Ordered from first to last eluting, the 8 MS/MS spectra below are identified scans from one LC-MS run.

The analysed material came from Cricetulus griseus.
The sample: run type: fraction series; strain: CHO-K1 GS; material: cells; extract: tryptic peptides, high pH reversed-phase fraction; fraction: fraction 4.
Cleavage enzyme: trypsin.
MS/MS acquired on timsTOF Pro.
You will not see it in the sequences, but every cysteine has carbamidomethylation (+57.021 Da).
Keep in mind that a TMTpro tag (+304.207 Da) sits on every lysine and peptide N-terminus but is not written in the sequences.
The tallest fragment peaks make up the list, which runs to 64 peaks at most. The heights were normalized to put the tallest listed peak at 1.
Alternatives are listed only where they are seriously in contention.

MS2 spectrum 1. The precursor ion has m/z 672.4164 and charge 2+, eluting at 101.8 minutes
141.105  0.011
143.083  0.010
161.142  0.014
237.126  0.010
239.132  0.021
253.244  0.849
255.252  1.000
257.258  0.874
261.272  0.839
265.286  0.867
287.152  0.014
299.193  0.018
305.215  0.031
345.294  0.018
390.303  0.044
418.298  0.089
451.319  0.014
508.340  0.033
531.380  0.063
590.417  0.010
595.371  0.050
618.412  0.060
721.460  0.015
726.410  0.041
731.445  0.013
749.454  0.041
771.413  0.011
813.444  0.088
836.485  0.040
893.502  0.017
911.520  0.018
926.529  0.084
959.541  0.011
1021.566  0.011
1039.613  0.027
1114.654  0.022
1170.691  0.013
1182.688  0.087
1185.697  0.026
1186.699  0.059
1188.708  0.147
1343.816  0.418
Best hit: LLSMSGK
Confidence: 0.90
Backbone bonds with an ion: 6 of 6; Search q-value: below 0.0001
Labelled peaks: precursor 1343.82, b1 418.30, y5 813.44, y6 926.53, b2 531.38, b3 618.41, y3 595.37, a1 390.30, b4 749.45, y4 726.41, b5 836.49, y2 508.34, tag ion 305.22, b6 893.50, a4 721.46, y1 451.32, b4-H2O 731.45, a3 590.42

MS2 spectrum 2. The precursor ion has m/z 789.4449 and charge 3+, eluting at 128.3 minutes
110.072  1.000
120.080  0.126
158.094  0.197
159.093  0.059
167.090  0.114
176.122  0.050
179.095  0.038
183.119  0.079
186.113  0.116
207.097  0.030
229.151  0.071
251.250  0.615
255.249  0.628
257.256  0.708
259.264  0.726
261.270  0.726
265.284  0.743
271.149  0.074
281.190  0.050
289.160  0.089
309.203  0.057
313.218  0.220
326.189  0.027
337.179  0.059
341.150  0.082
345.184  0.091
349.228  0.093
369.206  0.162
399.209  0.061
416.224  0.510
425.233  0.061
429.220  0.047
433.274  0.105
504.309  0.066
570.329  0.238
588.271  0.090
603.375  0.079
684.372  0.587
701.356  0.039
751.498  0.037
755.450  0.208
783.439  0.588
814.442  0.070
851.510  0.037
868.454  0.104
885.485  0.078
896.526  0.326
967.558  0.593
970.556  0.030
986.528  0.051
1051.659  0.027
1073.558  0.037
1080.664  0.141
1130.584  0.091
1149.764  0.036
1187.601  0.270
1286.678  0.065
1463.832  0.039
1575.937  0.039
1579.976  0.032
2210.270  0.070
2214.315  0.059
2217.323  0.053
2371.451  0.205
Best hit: AGHNVIALVGGSTALLGDPSGR
Confidence: 0.99
Backbone bonds with an ion: 16 of 21; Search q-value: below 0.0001
Labelled peaks: immonium H 110.07, b7 967.56, b5 783.44, b4 684.37, y4 416.22, b6 896.53, y13 1187.60, b3 570.33, a5 755.45, y1-NH3 158.09, b8 1080.66, b2 433.27, y9-NH3 868.45, y12 1130.58, y6 588.27, y9 885.49, y8 814.44, y14 1286.68, y8-NH3++ 399.21, y10 986.53, y7 701.36, b13-H2O 1463.83, y11 1073.56

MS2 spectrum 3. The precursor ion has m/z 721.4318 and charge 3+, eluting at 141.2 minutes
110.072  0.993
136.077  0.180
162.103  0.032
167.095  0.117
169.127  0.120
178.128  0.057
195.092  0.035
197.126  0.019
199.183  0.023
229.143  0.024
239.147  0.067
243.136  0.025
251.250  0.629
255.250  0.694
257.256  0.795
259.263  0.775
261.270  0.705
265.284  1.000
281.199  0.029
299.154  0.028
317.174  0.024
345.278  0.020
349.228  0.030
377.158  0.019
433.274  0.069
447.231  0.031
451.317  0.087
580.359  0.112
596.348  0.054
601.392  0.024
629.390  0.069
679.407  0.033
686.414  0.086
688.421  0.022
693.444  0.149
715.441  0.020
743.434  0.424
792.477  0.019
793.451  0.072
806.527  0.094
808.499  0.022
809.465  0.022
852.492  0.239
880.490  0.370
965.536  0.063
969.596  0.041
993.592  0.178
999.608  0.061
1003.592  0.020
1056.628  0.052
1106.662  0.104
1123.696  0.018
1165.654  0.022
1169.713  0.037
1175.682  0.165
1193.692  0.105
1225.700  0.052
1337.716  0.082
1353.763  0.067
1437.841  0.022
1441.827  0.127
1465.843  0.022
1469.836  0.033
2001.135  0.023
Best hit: GAPVGGHILSYLLEK
Confidence: 0.99
Backbone bonds with an ion: 12 of 14; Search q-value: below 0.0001
Labelled peaks: immonium H 110.07, b6 743.43, b7 880.49, a7 852.49, immonium Y 136.08, b8 993.59, b10-H2O 1175.68, y3 693.44, y2 580.36, b10 1193.69, b9 1106.66, y4 806.53, y1 451.32, b5 686.41, b2 433.27, b4 629.39, y6 1056.63, y5 969.60, y7 1169.71, b12 1469.84, a6 715.44

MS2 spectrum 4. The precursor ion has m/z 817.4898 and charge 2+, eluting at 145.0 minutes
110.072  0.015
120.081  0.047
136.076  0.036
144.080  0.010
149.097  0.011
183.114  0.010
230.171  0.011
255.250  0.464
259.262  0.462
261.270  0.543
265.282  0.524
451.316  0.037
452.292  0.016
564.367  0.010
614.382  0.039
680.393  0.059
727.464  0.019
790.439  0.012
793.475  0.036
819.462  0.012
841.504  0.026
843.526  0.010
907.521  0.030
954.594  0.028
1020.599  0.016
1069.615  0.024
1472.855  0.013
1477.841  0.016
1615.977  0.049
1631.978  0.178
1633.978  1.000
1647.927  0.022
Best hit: FLDINLYK
Confidence: 0.90
Backbone bonds with an ion: 6 of 7; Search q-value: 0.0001
Labelled peaks: precursor 1633.98, b3 680.39, immonium F 120.08, y2 614.38, y1 451.32, immonium Y 136.08, b4 793.48, b5 907.52, y5 954.59, y4 841.50, y6 1069.62, y3 727.46, b6 1020.60

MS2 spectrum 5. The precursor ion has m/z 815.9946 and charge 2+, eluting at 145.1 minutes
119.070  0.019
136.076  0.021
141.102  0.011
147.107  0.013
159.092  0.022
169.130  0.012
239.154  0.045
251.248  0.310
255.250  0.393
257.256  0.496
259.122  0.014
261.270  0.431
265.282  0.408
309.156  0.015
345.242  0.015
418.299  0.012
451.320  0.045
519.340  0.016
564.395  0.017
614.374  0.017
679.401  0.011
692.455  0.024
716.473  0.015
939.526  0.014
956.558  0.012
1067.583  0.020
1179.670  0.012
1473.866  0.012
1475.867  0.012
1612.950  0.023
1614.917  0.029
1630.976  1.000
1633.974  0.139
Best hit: LTCLFQIK
Confidence: 0.90
Backbone bonds with an ion: 5 of 7; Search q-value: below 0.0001
Labelled peaks: precursor 1630.98, y1 451.32, y3 692.46, b6 1067.58, y2 564.40, b2 519.34, b5 939.53, b1 418.30

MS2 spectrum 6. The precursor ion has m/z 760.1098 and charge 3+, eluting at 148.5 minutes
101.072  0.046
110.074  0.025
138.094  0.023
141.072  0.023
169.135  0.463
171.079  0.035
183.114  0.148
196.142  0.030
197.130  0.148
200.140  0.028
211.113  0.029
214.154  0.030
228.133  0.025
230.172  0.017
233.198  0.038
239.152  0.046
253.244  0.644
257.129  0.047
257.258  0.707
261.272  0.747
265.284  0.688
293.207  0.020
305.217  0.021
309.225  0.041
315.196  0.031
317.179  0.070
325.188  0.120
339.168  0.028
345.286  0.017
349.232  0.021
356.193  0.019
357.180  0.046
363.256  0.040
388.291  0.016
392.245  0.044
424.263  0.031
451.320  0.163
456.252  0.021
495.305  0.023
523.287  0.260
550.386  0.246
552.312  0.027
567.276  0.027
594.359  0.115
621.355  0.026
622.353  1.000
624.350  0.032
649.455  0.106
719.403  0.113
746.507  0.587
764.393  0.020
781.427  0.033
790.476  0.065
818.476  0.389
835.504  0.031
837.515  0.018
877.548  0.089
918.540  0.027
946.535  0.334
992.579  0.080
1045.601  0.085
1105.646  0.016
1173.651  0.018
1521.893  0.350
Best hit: SMVPVQVQLDMPVVK
Confidence: 0.99
Backbone bonds with an ion: 14 of 14; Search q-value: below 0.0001
Labelled peaks: b3 622.35, y4 746.51, internal-VP-CO 169.14, b5 818.48, b6 946.54, b2 523.29, y2 550.39, y1 451.32, internal-VP 197.13, internal-PVQ 325.19, a3 594.36, b4 719.40, y3 649.46, y5 877.55, b7 1045.60, y6 992.58, a5 790.48, immonium Q 101.07, b1 392.25, internal-VQ-CO 200.14, a6 918.54, internal-PVQVQ 552.31, internal-VQ 228.13, internal-QVQ 356.19, b8 1173.65, y7 1105.65

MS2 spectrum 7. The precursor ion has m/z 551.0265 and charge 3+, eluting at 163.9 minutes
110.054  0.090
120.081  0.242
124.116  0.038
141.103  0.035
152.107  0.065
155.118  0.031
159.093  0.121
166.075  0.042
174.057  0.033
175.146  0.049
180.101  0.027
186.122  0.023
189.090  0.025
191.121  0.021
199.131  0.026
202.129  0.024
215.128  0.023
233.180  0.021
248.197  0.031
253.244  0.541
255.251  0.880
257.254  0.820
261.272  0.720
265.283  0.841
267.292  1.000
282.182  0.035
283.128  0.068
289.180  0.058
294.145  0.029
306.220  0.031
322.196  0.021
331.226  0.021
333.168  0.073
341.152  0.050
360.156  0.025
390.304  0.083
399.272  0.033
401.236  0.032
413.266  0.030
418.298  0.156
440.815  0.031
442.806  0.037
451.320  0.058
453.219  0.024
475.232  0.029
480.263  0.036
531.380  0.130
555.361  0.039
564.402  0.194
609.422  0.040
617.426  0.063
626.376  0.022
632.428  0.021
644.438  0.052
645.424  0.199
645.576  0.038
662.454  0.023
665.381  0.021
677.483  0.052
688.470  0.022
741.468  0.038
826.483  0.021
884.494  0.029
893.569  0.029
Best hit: LINLTDILK
Confidence: 0.90
Backbone bonds with an ion: 7 of 8; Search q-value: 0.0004
Labelled peaks: b3 645.42, y2 564.40, b1 418.30, b2 531.38, a1 390.30, a3 617.43, y1 451.32, y3 677.48, y5 893.57

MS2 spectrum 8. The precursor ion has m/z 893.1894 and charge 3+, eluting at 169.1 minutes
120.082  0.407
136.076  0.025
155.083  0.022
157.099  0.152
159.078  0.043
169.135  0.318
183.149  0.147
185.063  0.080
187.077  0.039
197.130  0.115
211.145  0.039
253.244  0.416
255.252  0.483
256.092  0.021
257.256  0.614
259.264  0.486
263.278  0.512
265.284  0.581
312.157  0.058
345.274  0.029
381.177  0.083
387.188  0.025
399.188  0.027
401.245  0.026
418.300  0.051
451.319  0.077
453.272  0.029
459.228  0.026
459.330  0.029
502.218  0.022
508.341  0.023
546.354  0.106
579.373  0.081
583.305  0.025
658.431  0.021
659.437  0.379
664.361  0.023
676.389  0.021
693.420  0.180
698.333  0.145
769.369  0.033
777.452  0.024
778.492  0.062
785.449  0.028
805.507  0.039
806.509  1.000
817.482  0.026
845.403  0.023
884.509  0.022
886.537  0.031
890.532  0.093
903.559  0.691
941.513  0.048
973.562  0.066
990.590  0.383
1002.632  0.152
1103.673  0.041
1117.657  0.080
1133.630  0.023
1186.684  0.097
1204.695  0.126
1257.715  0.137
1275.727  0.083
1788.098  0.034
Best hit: IQIFPVDSAIDAISPLNQK
Confidence: 0.99
Backbone bonds with an ion: 14 of 18; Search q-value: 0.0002
Labelled peaks: b4 806.51, b5 903.56, immonium F 120.08, y6 990.59, b3 659.44, internal-PV-CO 169.14, y3 693.42, b6 1002.63, internal-PL-CO 183.15, b9-H2O 1257.72, b8 1204.70, internal-PV 197.13, b2 546.35, b8-H2O 1186.68, b9 1275.73, y2 579.37, b7 1117.66, y1 451.32, y6-NH3 973.56, internal-PVD 312.16, b1 418.30, internal-SA 159.08, y7 1103.67, internal-PL 211.15, b5-NH3 886.54, internal-PVDS 399.19, internal-PVDSAI 583.31, internal-DSAI 387.19, y3-NH3 676.39
Likely interfering peptide: DMIILPEM[+15.9949]VGSMVGVYNGK, 3+, precursor 893.15. Ions: y2 508.34, b3 664.36, b4 777.45, y4 785.45, y5 884.51, b5 890.53